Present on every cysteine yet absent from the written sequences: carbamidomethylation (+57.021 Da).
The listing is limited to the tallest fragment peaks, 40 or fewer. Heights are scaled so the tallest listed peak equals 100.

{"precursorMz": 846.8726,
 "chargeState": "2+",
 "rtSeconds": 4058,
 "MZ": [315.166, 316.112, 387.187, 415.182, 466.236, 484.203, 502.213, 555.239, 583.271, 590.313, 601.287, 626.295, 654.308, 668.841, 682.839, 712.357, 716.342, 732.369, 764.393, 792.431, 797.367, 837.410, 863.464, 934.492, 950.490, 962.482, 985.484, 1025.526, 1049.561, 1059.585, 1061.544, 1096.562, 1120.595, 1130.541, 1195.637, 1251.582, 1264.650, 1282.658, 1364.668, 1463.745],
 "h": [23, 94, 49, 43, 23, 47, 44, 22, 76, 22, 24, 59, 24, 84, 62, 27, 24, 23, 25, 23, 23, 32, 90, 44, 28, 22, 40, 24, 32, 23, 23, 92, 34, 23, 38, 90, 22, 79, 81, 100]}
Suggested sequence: DDAFNSFVADFDTTK
Probability correct: 60%
Measured neutral mass: 1691.731 Da
Peaks accounted for: {"797.367": "y7", "1130.541": "y10"}

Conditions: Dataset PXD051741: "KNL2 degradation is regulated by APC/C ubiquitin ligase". Source species: Arabidopsis thaliana. Experimental condition: extract: IgG bead affinity purification, in-gel tryptic digest. The digesting enzyme was trypsin. The peptides were measured on maXis.